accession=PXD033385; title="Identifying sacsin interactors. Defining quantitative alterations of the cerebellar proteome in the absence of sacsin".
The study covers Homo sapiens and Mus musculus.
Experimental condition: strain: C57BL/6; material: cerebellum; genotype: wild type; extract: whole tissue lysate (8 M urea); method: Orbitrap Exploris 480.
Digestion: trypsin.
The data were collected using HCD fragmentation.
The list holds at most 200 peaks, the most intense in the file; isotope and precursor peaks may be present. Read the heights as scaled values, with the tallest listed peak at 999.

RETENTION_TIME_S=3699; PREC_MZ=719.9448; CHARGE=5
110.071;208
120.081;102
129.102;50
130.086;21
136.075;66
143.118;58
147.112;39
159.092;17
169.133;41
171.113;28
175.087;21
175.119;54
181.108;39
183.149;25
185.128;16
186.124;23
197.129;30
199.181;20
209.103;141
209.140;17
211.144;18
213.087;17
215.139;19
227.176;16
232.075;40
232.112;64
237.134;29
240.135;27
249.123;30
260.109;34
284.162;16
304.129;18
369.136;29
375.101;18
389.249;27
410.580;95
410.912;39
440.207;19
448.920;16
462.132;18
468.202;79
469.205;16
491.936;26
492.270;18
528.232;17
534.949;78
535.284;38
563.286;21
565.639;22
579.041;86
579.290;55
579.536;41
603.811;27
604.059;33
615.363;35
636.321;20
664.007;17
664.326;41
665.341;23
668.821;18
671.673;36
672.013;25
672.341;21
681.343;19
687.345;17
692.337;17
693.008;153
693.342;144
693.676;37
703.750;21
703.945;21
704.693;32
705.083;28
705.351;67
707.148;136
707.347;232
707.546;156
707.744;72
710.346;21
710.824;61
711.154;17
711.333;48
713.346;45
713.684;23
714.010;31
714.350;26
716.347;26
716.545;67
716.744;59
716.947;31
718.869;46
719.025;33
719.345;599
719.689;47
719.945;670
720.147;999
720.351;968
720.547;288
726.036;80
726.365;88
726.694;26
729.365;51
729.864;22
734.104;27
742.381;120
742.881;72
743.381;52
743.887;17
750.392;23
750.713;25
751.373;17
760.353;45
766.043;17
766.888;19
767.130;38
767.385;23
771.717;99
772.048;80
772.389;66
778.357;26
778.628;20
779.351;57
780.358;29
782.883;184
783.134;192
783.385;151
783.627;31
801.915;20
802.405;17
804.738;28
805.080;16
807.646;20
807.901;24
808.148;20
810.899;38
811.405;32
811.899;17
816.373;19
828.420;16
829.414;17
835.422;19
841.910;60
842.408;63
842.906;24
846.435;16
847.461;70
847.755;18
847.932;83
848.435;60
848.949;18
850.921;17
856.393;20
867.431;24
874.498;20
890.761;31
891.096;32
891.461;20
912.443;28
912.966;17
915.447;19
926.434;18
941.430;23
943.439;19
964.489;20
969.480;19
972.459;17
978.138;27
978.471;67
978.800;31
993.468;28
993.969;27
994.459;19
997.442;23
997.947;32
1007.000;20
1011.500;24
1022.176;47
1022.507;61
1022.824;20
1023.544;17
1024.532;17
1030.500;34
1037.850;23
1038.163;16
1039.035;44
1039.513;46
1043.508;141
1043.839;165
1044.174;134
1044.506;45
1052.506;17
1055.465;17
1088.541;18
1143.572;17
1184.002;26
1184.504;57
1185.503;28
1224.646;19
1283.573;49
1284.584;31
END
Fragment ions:
175.12 → y1
615.36 → y10++
410.58 → y10+++
448.92 → y11+++
491.94 → y12+++
801.92 → y13++
534.95 → y13+++
664.01 → y17+++
693.01 → y18+++
1088.54 → y19++
726.04 → y19+++
771.72 → y20+++
804.74 → y21+++
847.76 → y22+++
890.76 → y23+++
978.14 → y25+++
1043.51 → y27+++
209.10 → b2
369.14 → b3
468.20 → b4
664.33 → b6
779.35 → b7
926.43 → b8
1055.47 → b9
528.23 → b9++
1184.50 → b10
1283.57 → b11
710.82 → b12++
760.35 → b13++
997.44 → b18++
1184.00 → b21++
850.92 → y14-NH3++
1030.50 → y18-NH3++
181.11 → a2
440.21 → a4
707.15 → p-CH4SO^5
716.35 → p-H2O^5
716.55 → p-NH3^5
719.95 → p^5
110.07 → imm. H
120.08 → imm. F
410.91 → y10+++ isotope
469.21 → b4 isotope
492.27 → y12+++ isotope
535.28 → y13+++ isotope
693.34 → y18+++ isotope
693.68 → y18+++ 2nd isotope
707.35 → p-CH4SO^5 isotope
707.55 → p-CH4SO^5 2nd isotope
707.74 → p-CH4SO^5 3rd isotope
716.74 → p-NH3^5 isotope
716.95 → p-NH3^5 2nd isotope
720.15 → p^5 isotope
720.35 → p^5 2nd isotope
720.55 → p^5 3rd isotope
726.37 → y19+++ isotope
726.69 → y19+++ 2nd isotope
772.05 → y20+++ isotope
772.39 → y20+++ 2nd isotope
780.36 → b7 isotope
891.10 → y23+++ isotope
978.47 → y25+++ isotope
978.80 → y25+++ 2nd isotope
997.95 → b18++ isotope
1043.84 → y27+++ isotope
1044.17 → y27+++ 2nd isotope
1044.51 → y27+++ 3rd isotope
1185.50 → b10 isotope
1284.58 → b11 isotope
Leading candidate: HAC(cam)VPVDFEEVHVSSNADEEDIRNAIM(ox)AIRR - 90%
Modified residues: carbamidomethylation on C3 and oxidation on M27
Chemical formula: C150H239N47O52S2
Theoretical neutral mass: 3594.6944 Da
Precursor mass error: -1.9 ppm
Matched intensity: 58%
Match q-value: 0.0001
Stretches of unproven order: H1-A2, P5-V6, S15-D18, I22-R30